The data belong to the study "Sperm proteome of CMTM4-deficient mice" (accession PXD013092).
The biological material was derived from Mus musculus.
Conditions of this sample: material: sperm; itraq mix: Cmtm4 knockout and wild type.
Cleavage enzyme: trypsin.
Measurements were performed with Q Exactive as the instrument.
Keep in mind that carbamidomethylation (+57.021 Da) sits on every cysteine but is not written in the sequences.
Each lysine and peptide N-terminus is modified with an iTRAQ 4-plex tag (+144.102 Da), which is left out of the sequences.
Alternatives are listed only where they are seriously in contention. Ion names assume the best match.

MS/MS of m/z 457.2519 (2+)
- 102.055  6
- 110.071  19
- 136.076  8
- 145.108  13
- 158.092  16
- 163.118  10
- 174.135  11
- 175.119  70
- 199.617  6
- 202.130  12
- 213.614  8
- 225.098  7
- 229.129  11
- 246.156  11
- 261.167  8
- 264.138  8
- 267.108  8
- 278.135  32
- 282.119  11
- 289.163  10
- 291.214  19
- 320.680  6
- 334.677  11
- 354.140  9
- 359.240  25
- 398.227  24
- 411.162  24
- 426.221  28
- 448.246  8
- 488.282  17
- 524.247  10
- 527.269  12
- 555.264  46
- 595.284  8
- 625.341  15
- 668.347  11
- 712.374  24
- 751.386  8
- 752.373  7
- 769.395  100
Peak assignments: y1 at 175.119; y2 at 246.156; y3 at 359.240; y4 at 488.282; y5 at 625.341; y6 at 712.374; b1 at 202.130; b2 at 289.163; b3 at 426.221; b4 at 555.264; b4++ at 278.135; b5 at 668.347; b5++ at 334.677; y1-NH3 at 158.092; y2-NH3 at 229.129; a1 at 174.135; a2 at 261.167; a3 at 398.227; a4 at 527.269; precursor-H2O++ at 448.246; SH internal at 225.098; HE internal at 267.108; SHE internal at 354.140; imm(E) at 102.055; imm(H) at 110.071; whole tag at 145.108
First choice: GSHELAR [99%]
Formula: C35[13C]3H64N13[15N]O12
Theoretical neutral mass: 912.4899 Da
Error: -0.7 ppm
Backbone bonds with an ion: 6 of 6
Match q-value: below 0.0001
Observed mass: 912.489 Da